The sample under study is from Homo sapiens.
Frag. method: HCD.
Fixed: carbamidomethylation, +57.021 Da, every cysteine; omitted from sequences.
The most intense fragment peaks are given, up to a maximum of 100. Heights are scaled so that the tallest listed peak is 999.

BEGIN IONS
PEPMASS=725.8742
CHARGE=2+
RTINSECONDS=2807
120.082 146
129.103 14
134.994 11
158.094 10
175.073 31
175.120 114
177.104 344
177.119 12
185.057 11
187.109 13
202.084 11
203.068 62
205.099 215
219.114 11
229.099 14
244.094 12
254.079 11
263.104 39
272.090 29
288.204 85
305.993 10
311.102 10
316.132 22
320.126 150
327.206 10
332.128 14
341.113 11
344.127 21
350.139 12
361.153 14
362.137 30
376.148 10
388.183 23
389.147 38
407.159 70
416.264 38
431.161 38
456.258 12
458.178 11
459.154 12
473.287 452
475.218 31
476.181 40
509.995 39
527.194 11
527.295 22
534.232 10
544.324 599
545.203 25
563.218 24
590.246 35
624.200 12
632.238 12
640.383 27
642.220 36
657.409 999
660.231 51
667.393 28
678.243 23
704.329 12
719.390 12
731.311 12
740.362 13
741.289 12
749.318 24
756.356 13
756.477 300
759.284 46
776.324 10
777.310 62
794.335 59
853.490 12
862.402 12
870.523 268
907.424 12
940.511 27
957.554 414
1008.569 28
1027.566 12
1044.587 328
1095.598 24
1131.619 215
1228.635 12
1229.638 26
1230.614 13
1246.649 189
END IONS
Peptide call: GFDSSSNVLAGQLR
Chance of being right: 99%
Explained intensity: 86%
Backbone bonds with an ion: 12 of 13
Protein's organism: Homo sapiens
Observed mass: 1449.734 Da
Residues the ladder does not order: G1-F2
Explained peaks:
657.41 y6
544.32 y5
473.29 y4
957.55 y9
177.10 a2
1044.59 y10
756.48 y7
870.52 y8
1131.62 y11
205.10 b2
1246.65 y12
320.13 b3
120.08 imm(F)
175.12 y1
288.20 y2
407.16 b4
203.07 internal DS
777.31 b8-NH3
794.34 b8
476.18 b5-H2O
263.10 internal FD
416.26 y3
389.15 b4-H2O
175.07 internal SS
640.38 y6-NH3
563.22 b6-H2O
678.24 b7-NH3
388.18 internal SSNV
527.30 y5-NH3
332.13 internal FDS-H2O
350.14 internal FDS
853.49 y8-NH3
1228.64 y12-H2O
907.42 b9
456.26 y4-NH3
1027.57 y10-NH3
185.06 internal DS-H2O
202.08 internal SN
158.09 y1-NH3
376.15 internal SSSN
327.21 internal NVL
776.32 b8-H2O